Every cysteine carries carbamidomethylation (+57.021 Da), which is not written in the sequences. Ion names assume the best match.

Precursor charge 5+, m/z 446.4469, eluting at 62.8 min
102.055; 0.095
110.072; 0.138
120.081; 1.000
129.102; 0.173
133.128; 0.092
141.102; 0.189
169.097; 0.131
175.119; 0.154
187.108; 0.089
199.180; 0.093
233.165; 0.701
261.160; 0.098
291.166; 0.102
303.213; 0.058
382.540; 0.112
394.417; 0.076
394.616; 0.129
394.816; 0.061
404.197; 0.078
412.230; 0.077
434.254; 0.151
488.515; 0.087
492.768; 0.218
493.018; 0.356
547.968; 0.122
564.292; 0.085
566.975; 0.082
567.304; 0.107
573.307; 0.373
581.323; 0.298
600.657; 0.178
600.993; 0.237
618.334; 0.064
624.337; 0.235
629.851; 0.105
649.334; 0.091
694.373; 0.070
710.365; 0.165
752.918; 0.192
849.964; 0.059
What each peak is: 175.119 is y1 +R, 303.213 is y2 +K, 434.254 is y3 +M, 581.323 is y4 +F, 291.166 is y4^2, 710.365 is y5 +E, 412.230 is y6^2 +I, 752.918 is y12^2, 547.968 is y13^3 +H, 849.964 is y14^2 +G, 566.975 is y14^3, 600.657 is y15^3 +T, 624.337 is y16^3 +A, 394.417 is y17^5 +P, 261.160 is b2 +FI, 564.292 is y4-17, 233.165 is a2, 141.102 is int PA-28, 169.097 is int PA, 102.055 is imm E, 110.072 is imm H, 120.081 is imm F, 394.616 is y17^5 iso1, 394.816 is y17^5 iso2, 600.993 is y15^3 iso1
Suggested sequence: FIPATGHSLRPLDIEFMKR
P(correct): 0.99
Precursor mass error: +2.0 ppm
Matched intensity: 70%
Bond coverage: 12 of 18
Protein: Septin-9 (SEPTIN9, Q9UHD8)
Protein's organism: Homo sapiens

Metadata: Species sampled: Homo sapiens. Sample details: extract: whole proteome; method: triplex SILAC (light/medium/heavy), basic reversed-phase fractionation, Q Exactive; silac mix: light DMSO, medium lenalidomide 1 uM, heavy lenalidomide 10 uM; fraction: 06. Fragmentation mode: HCD.